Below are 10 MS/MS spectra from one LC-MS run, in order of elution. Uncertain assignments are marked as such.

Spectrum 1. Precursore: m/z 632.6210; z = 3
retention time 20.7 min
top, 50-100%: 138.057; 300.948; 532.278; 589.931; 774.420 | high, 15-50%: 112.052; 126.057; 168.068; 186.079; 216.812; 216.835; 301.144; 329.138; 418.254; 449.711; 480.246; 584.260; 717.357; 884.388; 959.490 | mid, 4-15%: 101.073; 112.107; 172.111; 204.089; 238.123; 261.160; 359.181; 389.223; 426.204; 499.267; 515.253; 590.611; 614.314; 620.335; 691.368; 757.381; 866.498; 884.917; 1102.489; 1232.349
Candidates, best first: no confident match
Measured neutral mass: 1894.841 Da

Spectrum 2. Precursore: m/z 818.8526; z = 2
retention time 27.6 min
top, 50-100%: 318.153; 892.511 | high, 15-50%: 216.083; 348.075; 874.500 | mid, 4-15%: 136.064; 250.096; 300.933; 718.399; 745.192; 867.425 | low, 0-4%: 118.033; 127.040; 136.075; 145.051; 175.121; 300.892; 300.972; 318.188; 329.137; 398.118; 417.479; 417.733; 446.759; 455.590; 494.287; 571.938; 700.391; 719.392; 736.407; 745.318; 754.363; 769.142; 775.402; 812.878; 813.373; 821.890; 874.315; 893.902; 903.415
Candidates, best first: no confident match
Measured neutral mass: 1635.691 Da

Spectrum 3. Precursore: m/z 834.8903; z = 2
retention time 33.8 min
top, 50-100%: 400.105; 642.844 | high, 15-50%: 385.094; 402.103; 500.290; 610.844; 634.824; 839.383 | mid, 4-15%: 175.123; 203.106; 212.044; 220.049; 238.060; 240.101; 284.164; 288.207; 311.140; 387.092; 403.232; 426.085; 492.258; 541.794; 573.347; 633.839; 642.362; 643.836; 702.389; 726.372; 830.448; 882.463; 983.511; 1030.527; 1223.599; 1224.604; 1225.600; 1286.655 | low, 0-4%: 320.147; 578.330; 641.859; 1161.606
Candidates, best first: no reliable match
Measured neutral mass: 1667.766 Da

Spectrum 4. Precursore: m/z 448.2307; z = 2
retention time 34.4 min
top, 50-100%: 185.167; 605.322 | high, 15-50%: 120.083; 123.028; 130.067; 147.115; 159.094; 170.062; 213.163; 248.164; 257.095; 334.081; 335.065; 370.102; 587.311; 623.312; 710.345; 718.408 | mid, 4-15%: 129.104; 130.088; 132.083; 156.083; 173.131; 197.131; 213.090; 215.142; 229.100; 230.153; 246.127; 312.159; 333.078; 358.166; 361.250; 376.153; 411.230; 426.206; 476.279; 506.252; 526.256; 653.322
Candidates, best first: {"EIFEETK": 0.70}
Measured neutral mass: 894.447 Da
Ion assignments: {"immonium F": 120.083, "y1-NH3": 130.088, "y1": 147.115, "a2": 215.142, "y2-H2O": 230.153, "y2": 248.164, "y4": 506.252, "y5": 653.322}

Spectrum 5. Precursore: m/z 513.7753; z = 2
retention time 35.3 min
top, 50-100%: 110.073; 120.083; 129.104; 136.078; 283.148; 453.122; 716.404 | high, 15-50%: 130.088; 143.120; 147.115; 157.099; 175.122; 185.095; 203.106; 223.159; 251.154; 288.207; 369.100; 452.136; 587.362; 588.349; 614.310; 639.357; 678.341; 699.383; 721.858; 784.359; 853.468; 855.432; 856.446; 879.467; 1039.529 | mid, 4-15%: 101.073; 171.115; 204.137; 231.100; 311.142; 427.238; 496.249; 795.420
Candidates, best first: {"FYQEQALK": 0.35}
Measured neutral mass: 1025.536 Da
Ion assignments: {"immonium F": 120.083, "y1-NH3": 130.088, "immonium Y": 136.078, "y1": 147.115, "a2": 283.148, "b2": 311.142, "y6": 716.404, "y7": 879.467}

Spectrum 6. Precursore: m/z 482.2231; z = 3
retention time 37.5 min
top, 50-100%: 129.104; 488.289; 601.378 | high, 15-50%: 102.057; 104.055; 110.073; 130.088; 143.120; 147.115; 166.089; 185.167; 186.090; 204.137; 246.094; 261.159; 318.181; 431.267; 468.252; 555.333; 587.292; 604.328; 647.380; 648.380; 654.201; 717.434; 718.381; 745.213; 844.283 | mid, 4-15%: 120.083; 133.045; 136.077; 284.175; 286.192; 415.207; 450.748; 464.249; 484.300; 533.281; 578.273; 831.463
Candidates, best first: no peptide assigned
Measured neutral mass: 1443.647 Da

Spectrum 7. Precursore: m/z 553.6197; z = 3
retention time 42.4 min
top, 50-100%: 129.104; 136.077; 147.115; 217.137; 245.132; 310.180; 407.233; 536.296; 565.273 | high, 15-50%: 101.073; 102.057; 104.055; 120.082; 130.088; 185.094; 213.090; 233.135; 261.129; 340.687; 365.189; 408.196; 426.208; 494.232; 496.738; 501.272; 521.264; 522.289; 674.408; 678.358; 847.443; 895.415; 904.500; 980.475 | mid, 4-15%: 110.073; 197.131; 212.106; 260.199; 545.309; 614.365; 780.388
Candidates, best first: {"KVMWYGSQIAEAM[+15.9949]K at M+1": 0.80}
Measured neutral mass: 1657.837 Da (M+1 peak)
Ion assignments: {"immonium Q": 101.073, "immonium E": 102.057, "immonium M": 104.055, "y1-H2O": 129.104, "y1-NH3": 130.088, "immonium Y": 136.077, "y1": 147.115, "y3": 365.189, "y4": 494.232, "y5-CH4SO": 501.272, "y5": 565.273, "y6": 678.358, "b8": 980.475}

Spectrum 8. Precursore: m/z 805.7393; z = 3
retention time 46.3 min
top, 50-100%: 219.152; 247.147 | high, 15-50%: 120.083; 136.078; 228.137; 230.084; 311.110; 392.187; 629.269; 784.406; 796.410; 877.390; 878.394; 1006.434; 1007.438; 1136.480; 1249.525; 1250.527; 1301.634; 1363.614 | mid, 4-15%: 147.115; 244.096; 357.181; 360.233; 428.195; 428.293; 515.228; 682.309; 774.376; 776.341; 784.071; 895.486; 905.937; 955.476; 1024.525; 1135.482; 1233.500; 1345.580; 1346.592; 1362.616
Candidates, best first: no confident match
Measured neutral mass: 2414.196 Da

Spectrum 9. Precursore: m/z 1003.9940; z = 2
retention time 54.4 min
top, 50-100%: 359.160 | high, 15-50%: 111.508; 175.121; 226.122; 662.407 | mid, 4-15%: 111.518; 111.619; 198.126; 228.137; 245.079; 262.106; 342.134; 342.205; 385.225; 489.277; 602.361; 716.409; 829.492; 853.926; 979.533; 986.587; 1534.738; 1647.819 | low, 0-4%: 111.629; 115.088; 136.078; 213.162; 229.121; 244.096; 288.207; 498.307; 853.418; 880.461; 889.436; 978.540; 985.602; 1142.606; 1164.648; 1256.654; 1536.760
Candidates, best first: {"YDNAESYSVTDFNLQIK": 0.55, "PNVSSMIGDLYSPEDARR": 0.10}
Measured neutral mass: 2005.973 Da
Ion assignments, assuming the first: {"immonium Y": 136.078, "y8": 978.540, "y10": 1164.648}

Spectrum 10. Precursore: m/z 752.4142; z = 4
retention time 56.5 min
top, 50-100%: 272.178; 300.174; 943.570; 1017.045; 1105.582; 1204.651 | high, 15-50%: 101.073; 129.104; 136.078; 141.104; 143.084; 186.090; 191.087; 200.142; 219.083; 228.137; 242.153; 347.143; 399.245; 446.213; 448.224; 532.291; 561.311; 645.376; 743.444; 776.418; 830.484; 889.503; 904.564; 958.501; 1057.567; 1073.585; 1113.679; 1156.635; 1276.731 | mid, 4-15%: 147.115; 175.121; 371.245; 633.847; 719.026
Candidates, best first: none found
Measured neutral mass: 3005.628 Da

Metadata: Experimental condition: material: bacterial cells; medium: meat simulation medium; time: exponential growth phase. The digestion used trypsin. For these measurements the instrument was Q Exactive HF-X and fragmentation was done by HCD.